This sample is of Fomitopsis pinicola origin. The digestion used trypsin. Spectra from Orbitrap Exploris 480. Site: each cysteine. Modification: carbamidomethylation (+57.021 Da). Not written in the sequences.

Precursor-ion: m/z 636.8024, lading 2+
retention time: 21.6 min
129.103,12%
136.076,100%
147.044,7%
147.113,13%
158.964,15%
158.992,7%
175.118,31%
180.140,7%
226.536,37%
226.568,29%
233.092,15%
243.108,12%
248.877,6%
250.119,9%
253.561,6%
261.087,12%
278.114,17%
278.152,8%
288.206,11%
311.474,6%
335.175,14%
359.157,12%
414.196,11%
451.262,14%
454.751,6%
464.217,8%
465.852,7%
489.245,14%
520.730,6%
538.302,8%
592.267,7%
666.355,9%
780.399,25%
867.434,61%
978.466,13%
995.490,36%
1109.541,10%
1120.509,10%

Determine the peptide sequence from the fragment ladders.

Neutral precursor mass: 1271.590 Da, from m/z 636.8024 at charge 2+.

y ions: C-terminus first, starting mass water plus a proton (19.018):
y1 175.118: +156.100 = R
y2 288.206: +113.088 = L/I
y3 451.262: +163.056 = Y
y4 538.302: +87.040 = S
y5 666.355: +128.053 = Q
y6 780.399: +114.044 = N
y7 867.434: +87.035 = S
y8 995.490: +128.056 = Q
y9 1109.541: +114.051 = N
Whole peptide (MH+) minus the last y ion: 163.06 = Y

The peptide comes out as YNQSNQSYLR, calculated mass 1271.589 Da. Note that the steps do not separate L from I.

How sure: confident, 99%
Ions assigned:
ion	m/z
imm(Y)	136.08
y1	175.12
NQ internal	243.11
a2	250.12
b2-NH3	261.09
b2	278.11
y2	288.21
y3	451.26
y8-H2O(2+)	489.25
y4	538.30
y5	666.36
y6	780.40
y7	867.43
y8-NH3	978.47
y8	995.49
y9	1109.54